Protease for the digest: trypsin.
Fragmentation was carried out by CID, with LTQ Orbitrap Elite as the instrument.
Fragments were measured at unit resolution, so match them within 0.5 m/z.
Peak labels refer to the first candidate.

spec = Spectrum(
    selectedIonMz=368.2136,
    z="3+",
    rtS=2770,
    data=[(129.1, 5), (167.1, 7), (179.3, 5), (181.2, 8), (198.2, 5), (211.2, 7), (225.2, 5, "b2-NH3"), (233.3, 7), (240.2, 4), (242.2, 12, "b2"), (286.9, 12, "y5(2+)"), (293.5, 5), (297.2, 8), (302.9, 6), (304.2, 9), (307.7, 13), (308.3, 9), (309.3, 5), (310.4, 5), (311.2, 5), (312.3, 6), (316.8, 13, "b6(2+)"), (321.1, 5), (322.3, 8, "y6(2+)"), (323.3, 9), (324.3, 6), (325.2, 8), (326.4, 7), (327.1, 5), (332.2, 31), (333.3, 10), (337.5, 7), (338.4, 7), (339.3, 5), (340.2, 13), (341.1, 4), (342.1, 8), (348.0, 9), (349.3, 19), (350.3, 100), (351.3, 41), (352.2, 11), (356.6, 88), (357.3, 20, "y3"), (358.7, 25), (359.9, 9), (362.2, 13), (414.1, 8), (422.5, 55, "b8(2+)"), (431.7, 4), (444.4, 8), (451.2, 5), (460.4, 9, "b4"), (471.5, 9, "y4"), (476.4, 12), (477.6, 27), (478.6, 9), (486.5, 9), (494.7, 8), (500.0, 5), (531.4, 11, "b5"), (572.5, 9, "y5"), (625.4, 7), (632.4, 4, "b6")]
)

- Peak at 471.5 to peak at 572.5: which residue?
  Gap of 101.0 observed, consistent with residue mass 101.0 for threonine (T).

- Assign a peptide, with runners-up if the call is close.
    IQFAATNPIK, probability 0.99